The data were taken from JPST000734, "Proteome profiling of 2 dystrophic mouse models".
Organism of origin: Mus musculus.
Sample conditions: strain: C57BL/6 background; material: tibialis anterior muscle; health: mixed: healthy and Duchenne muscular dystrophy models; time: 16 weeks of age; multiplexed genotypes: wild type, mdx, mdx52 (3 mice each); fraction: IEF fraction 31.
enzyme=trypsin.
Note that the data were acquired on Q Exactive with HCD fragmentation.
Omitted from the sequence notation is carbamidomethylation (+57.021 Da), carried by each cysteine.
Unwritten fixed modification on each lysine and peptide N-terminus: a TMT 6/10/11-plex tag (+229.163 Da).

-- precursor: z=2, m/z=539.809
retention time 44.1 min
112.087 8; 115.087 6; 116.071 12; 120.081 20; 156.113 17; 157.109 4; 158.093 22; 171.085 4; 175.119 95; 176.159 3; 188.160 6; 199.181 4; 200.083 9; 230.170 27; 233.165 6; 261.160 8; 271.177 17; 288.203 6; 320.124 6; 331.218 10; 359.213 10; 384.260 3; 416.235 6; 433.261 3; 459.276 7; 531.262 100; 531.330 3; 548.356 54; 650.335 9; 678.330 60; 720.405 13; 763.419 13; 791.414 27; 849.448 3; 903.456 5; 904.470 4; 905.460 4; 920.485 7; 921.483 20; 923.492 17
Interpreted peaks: 531.26 [b3] | 175.12 [y1] | 678.33 [b4] | 548.36 [y4] | 791.41 [b5] | 230.17 [intact tag] | 158.09 [y1-NH3] | 120.08 [imm(F)] | 271.18 [y2-NH3] | 720.41 [y6] | 763.42 [a5] | 359.21 [b1] | 331.22 [a1] | 650.34 [a4] | 112.09 [imm(R-NH3)] | 261.16 [internal FL] | 288.20 [y2] | 416.24 [b2] | 233.17 [internal FL-CO] | 320.12 [internal GDF] | 157.11 [y1-H2O] | 531.33 [y4-NH3] | 384.26 [y3-NH3]
Shortlist:
1) EGDFLLR (high)
Theoretical neutral mass: 1077.6021 Da
Matched intensity: 80%
Neutral mass: 1077.603 Da
Residues the ladder does not order: none